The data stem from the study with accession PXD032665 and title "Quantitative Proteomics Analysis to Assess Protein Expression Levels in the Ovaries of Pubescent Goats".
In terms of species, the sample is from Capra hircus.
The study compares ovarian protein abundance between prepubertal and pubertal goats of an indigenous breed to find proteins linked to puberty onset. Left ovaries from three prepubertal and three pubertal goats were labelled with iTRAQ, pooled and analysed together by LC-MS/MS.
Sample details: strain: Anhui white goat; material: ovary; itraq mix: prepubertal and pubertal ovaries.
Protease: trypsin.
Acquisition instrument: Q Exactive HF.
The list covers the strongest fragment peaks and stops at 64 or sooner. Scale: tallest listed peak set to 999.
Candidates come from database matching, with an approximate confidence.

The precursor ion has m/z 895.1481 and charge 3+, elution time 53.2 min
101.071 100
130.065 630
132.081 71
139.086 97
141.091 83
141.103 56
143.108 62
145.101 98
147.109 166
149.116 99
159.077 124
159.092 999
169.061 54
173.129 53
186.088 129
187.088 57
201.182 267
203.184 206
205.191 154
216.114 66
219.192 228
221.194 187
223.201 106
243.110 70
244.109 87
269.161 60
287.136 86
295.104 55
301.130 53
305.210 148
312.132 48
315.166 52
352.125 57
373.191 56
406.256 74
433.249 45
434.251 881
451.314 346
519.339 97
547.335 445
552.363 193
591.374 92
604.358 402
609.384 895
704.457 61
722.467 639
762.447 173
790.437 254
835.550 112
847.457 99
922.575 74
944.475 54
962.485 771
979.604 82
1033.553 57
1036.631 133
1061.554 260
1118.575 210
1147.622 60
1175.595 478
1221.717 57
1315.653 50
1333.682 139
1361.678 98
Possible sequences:
#1 [+304.2054]-EIGWGDVGGWTGQGGSILGTK[+304.2054] [99%]
Modifications: an iTRAQ 8-plex tag on the N-terminus and an iTRAQ 8-plex tag on K21 | Formula: C106[13C]14H187N31[15N]2O36 | Calculated monoisotopic mass: 2682.4227 Da | Mass error: -0.1 ppm | Intensity explained: 74% | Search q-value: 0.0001 | Order taken from the database: T11-Q13
Marked peaks:
451.314,y1
552.363,y2
609.384,y3
722.467,y4
835.550,y5
922.575,y6
979.604,y7
1036.631,y8
434.251,b1
547.335,b2
604.358,b3
790.437,b4
847.457,b5
962.485,b6
1061.554,b7
1118.575,b8
1175.595,b9
1361.678,b10
591.374,y3-H2O
704.457,y4-H2O
944.475,b6-H2O
406.256,a1
519.339,a2
762.447,a4
1033.553,a7
1333.682,a10
159.077,internal TG
186.088,internal GQ
216.114,internal GW-CO
244.109,internal GW
287.136,internal TGQ
301.130,internal GWG
315.166,internal GGSI
101.071,imm. Q
159.092,imm. W
305.210,cleaved tag